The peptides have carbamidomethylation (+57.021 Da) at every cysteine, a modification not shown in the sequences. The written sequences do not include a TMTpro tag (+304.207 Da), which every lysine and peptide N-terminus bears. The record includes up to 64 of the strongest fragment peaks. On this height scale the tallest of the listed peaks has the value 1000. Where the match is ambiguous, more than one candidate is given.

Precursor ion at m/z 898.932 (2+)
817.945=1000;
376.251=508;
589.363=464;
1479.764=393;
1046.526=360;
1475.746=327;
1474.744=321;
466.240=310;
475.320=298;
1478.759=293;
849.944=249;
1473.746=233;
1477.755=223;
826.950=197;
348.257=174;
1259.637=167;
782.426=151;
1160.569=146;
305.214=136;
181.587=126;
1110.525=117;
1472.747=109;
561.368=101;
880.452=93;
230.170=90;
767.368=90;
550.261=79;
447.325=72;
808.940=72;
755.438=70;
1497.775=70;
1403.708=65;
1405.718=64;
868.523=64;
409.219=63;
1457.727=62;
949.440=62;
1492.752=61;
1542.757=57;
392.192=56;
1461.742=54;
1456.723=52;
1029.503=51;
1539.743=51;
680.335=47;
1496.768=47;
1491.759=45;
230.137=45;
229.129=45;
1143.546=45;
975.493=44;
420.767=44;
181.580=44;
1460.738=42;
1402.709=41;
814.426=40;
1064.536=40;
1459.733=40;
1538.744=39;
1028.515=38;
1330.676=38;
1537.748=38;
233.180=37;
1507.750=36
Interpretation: AVNPS(ph)ISSTM(ox)YRA 60%; or AVNPSIS(ph)STM(ox)YRA 20%; or AVNPSISS(ph)TM(ox)YRA 15%
Taxon: Plasmodium falciparum | Observed mass: 1795.849 Da
Ions assigned (first sequence): y2-NH3 229.129; tag ion 305.214; a1 348.257; b1 376.251; y3-NH3 392.192; y3 409.219; a2 447.325; b2 475.320; a3 561.368; b3 589.363; y6-CH4SO 680.335; b5-H3PO4 755.438; y7-CH4SO 767.368; prec-H3PO4 2+ 849.944; b6-H3PO4 868.523; y8-CH4SO 880.452; y10-H3PO4 1110.525

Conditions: Sample species: Plasmodium falciparum 3D7. Experimental condition: strain: 3D7; material: schizonts; treatment: compound 2 for 2 h then washout for 15 min; extract: phosphopeptides (SMOAC TiO2 and Fe-NTA), high pH reversed-phase fraction; tmt mix: PKG-GFP control, pkg T695A and pkg T695E lines (rapamycin treated), 3 biological x 2 technical replicates; fraction: 4. Peptides were generated by digestion with trypsin. Fragment spectra were generated by HCD and measured on Orbitrap Eclipse.